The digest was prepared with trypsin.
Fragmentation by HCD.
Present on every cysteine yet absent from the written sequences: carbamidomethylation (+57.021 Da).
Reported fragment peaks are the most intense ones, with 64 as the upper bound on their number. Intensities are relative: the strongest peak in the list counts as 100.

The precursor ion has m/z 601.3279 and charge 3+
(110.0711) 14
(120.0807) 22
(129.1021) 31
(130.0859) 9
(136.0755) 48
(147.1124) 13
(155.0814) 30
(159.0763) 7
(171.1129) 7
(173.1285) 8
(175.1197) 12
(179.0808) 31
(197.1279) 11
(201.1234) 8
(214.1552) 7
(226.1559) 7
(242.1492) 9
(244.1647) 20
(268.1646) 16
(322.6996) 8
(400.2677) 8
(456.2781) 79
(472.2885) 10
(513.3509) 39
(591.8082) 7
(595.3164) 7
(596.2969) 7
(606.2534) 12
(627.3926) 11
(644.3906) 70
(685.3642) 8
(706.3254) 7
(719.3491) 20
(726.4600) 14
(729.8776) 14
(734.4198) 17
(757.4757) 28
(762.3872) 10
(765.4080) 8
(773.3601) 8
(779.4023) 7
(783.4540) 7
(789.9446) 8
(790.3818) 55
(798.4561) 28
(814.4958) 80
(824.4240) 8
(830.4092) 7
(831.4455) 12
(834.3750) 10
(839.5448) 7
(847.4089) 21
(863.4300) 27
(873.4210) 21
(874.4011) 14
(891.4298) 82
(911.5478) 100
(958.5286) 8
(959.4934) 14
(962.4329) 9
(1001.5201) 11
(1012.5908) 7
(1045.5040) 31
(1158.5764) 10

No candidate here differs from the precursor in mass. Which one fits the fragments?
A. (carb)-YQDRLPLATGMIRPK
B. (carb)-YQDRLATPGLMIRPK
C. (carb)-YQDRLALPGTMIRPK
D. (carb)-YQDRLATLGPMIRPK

Answer: B
Match counts for b and y ions: 11 for A, 18 for B, 13 for C and 16 for D.

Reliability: 90%
Marked peaks:
- y1-H2O, 129.1021
- y1-NH3, 130.0859
- imm Y, 136.0755
- y1, 147.1124
- int. PG, 155.0814
- int. GL, 171.1129
- a1, 179.0808
- y2-H2O, 226.1559
- y2, 244.1647
- int. PGL, 268.1646
- y5 2+, 322.6996
- y3, 400.2677
- y8 2+, 456.2781
- y4, 513.3509
- y5, 644.3906
- b5, 719.3491
- y13 2+, 734.4198
- y6, 757.4757
- a6, 762.3872
- b6-NH3, 773.3601
- y14-NH3 2+, 789.9446
- b6, 790.3818
- y14 2+, 798.4561
- y7, 814.4958
- a7, 863.4300
- b7-H2O, 873.4210
- b7-NH3, 874.4011
- b7, 891.4298
- y8, 911.5478
- y9, 1012.5908
- b9, 1045.5040
- b10, 1158.5764